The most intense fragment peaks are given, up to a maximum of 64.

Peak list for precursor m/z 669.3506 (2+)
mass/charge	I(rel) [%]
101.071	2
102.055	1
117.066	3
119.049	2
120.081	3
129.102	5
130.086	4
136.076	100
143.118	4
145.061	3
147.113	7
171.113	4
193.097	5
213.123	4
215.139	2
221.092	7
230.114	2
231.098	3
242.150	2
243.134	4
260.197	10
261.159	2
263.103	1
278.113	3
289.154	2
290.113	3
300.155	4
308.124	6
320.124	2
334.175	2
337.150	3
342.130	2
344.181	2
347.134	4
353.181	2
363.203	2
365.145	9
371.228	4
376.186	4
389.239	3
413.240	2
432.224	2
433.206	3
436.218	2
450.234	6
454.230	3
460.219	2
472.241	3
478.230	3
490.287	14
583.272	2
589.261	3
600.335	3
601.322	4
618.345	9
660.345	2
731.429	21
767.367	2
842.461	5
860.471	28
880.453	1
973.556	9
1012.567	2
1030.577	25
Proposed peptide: SGYGLELQTELK, 99%
Chemical formula: C59H96N14O21; Calculated monoisotopic mass: 1336.6874 Da; Precursor error: -0.6 ppm; Explained intensity: 89%; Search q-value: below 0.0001; Taxon: Dicentrarchus labrax; Measured neutral mass: 1336.687 Da; Residues whose order the peaks leave open: S1-G2
Explained peaks:
y1	147.113
y2	260.197
y3	389.239
y4	490.287
y5	618.345
y6	731.429
y7	860.471
y8	973.556
y9	1030.577
b2	145.061
b3	308.124
b4	365.145
b5	478.230
y1-H2O	129.102
y1-NH3	130.086
y3-H2O	371.228
y5-H2O	600.335
y5-NH3	601.322
y7-H2O	842.461
y9-H2O	1012.567
b3-H2O	290.113
b4-H2O	347.134
b5-H2O	460.219
b6-H2O	589.261
a2	117.066
a4	337.150
a5	450.234
prec-H2O^2+	660.345
int(GL-CO)	143.118
int(GL)	171.113
int(GY-CO)	193.097
int(LE-CO)	215.139
int(GY)	221.092
int(QT)	230.114
int(TE)	231.098
int(LQ)	242.150
int(LE)	243.134
int(GYG)	278.113
int(GLE)	300.155
int(YGL)	334.175
int(TEL)	344.181
int(GLEL)	413.240
int(ELQT)	472.241
imm. Q	101.071
imm. E	102.055
imm. Y	136.076

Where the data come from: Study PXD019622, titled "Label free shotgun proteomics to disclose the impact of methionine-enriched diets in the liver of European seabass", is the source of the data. The sample originates from Dicentrarchus labrax. Sample details: material: liver; time: 85 days of feeding. Digested with trypsin. For these measurements the instrument was Q Exactive.